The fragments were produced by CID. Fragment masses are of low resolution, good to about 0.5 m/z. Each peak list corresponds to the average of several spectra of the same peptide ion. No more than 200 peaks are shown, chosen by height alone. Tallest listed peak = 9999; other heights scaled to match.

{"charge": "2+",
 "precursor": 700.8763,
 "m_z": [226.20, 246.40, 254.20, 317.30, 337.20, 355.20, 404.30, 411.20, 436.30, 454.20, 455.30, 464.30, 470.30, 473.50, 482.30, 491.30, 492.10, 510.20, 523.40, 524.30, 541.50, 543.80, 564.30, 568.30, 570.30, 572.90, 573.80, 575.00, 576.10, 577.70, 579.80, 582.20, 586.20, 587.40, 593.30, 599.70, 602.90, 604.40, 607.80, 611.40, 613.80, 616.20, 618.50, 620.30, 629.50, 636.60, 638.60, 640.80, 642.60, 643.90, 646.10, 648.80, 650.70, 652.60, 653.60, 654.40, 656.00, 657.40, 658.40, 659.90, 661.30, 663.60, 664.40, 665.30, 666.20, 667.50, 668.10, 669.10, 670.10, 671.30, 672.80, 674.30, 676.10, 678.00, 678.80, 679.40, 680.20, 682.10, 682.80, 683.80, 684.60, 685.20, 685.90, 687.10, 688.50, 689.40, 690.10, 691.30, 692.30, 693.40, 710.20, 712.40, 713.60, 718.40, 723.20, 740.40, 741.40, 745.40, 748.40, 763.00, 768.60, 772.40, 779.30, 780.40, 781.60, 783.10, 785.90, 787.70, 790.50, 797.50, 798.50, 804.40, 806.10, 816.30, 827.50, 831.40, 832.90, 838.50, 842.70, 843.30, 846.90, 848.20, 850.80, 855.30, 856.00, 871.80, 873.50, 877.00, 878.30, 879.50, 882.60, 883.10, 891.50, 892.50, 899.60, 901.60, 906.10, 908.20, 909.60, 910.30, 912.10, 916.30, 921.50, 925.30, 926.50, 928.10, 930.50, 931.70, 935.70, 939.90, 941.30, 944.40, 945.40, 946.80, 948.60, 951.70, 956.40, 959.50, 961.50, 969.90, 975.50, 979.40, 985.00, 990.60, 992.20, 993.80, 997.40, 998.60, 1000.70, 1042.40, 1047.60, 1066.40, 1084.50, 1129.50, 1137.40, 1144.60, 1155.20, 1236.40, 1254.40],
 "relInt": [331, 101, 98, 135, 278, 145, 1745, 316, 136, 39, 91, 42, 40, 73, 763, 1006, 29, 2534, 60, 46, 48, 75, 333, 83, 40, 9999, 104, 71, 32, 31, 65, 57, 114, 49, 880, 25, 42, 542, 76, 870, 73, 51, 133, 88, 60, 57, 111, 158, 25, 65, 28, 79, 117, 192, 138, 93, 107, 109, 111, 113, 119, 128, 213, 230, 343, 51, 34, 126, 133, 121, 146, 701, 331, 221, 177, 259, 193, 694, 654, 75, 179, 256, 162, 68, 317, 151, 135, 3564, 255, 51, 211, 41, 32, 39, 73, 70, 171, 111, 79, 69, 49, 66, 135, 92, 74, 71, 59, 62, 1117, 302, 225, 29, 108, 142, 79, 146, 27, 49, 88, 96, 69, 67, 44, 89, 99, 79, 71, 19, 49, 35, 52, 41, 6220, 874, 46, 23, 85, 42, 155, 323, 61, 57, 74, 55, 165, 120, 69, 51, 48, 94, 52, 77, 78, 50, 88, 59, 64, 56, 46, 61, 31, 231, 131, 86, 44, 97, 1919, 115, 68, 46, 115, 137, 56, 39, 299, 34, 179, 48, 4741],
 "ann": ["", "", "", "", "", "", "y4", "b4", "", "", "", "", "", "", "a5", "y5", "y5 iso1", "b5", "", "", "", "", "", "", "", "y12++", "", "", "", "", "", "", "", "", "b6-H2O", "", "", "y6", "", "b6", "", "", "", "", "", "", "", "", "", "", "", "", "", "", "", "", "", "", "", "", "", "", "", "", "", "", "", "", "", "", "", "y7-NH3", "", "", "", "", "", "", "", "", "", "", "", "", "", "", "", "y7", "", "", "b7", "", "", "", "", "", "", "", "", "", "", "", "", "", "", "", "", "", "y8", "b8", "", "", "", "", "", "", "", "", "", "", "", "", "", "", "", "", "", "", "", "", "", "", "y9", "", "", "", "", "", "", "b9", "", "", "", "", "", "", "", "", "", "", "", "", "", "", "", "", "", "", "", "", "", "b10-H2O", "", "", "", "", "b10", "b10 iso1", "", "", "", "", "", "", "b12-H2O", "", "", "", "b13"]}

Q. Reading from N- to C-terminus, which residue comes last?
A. Lysine, i.e. K.

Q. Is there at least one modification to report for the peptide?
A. Yes. What should be reported: cyclised carbamidomethylation on C1.

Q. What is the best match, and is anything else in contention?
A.
1. C[Pyro-carbamidomethyl]LPGVTVSISSAVK (prob. 0.99)

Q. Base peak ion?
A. At m/z 572.90: y12++, corresponding to the last 12 residues (PGVTVSISSAVK), charge 2+.

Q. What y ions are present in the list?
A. y4, y5, y6, y7, y8, y9 and y12.

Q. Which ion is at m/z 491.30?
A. It is y5 at m/z 491.30: the last 5 residues (SSAVK), charge 1+.

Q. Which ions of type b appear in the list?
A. b4, b5, b6, b7, b8, b9, b10 and b13.